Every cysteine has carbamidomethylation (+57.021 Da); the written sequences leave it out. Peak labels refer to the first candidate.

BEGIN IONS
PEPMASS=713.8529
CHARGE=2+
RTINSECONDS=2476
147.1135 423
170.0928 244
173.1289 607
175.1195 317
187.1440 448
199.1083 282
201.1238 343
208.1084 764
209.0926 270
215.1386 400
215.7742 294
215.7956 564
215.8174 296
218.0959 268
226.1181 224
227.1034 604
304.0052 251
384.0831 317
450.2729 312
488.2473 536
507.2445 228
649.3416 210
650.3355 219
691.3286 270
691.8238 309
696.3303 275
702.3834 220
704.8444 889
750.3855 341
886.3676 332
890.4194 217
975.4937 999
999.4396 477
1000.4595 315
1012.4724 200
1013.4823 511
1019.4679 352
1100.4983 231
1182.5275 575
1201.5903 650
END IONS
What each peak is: y1 147.1135, b2-H2O 208.1084, b2-NH3 209.0926, b2 226.1181, y4 450.2729, y9++ 488.2473, precursor-H2O++ 704.8444, y7 750.3855, y9 975.4937, y11 1201.5903
Putative IDs:
1. QPPEPQANDVGFK [fair]
Neutral mass: 1425.691 Da

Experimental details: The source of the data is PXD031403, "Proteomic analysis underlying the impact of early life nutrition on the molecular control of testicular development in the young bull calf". Species sampled: Bos taurus. Sample details: material: testes parenchyma. Cleaved with trypsin. Mass spectrometer: Q Exactive. Fragmentation method: HCD.